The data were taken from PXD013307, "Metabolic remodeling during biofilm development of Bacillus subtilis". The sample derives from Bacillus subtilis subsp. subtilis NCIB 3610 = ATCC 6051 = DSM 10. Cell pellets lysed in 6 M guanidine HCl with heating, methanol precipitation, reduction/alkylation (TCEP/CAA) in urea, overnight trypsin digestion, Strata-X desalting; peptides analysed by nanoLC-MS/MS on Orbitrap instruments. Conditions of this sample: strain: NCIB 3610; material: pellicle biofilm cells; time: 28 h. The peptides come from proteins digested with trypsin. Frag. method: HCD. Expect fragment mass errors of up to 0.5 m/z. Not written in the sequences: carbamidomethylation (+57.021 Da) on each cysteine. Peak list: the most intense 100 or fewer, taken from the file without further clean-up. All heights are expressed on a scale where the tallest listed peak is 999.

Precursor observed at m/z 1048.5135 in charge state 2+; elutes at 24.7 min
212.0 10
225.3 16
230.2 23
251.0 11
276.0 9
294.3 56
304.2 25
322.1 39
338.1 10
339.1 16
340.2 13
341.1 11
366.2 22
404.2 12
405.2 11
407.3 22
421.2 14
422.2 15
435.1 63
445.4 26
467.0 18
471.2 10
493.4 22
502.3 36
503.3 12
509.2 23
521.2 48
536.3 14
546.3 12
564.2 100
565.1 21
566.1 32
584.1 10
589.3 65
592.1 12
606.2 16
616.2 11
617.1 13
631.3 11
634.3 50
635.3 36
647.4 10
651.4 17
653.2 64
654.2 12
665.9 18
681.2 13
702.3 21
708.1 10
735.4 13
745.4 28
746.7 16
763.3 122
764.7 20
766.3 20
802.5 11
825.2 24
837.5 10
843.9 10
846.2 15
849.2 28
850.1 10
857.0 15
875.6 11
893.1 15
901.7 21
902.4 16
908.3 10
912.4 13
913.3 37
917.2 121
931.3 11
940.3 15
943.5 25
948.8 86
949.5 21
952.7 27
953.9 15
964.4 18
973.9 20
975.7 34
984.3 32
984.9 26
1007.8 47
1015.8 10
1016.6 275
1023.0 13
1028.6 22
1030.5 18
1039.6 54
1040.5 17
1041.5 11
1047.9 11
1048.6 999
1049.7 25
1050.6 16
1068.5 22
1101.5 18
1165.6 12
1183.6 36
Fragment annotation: y3 at 422.2, y4 at 509.2, y5 at 566.1, y6 at 653.2, y7 at 766.3, y8 at 913.3, y17(2+) at 948.8, y18(2+) at 984.3, b5 at 521.2, b6 at 634.3, b7 at 763.3, b10 at 1068.5, b11 at 1183.6, y2-H2O at 276.0, y3-H2O at 404.2, b4-H2O at 366.2, b6-H2O at 616.2, b7-H2O at 745.4, a6 at 606.2, precursor-H2O(2+) at 1039.6, y6+i at 654.2
Candidate: KAPSHLEPAHDFISGSQM[+15.9949]K
How sure: 0.99
Molecular formula: C91H142N26O29S
Intensity explained: 20%
Bonds covered: 12 of 18
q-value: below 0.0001
Protein: Uncharacterized protein YuaE (yuaE, O32078)
Position in protein: 80-98
Observed mass: 2095.012 Da
Order not shown by the fragments: P3-H5, P8-H10, Q17-K19